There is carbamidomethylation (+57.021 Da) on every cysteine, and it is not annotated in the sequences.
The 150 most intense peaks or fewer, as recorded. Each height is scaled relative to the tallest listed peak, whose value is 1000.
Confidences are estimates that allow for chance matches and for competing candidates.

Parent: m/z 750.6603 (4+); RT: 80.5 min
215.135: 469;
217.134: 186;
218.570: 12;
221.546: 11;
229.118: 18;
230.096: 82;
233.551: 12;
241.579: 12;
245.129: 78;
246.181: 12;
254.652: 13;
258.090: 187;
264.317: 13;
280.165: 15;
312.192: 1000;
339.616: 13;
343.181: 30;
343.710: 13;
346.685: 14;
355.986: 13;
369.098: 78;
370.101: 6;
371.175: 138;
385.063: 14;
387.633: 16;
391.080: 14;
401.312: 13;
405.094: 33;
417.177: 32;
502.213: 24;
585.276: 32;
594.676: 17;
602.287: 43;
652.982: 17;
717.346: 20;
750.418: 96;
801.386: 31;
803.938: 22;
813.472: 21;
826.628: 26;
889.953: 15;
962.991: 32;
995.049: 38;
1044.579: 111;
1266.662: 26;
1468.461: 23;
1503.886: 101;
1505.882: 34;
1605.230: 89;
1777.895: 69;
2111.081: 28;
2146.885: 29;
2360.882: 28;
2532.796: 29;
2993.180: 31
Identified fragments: 312.19 y_3 +PPV; 1503.89 b_14; 995.05 b_18²⁺; 1044.58 b_19²⁺ +V; 371.18 int(PCI); 502.21 int(PCIM)
Best hit: LKRTLLGSVSSYVVHNAYVPCIMVPPV
Est. probability: 60%

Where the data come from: The sample was sourced from Schistosoma mansoni. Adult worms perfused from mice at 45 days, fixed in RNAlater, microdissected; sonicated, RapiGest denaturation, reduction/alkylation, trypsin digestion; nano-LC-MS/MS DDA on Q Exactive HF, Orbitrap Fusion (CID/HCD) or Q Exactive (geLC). Sample details: material: esophageal fragment; time: adult, 45 days after mouse infection. Digestion was done with trypsin.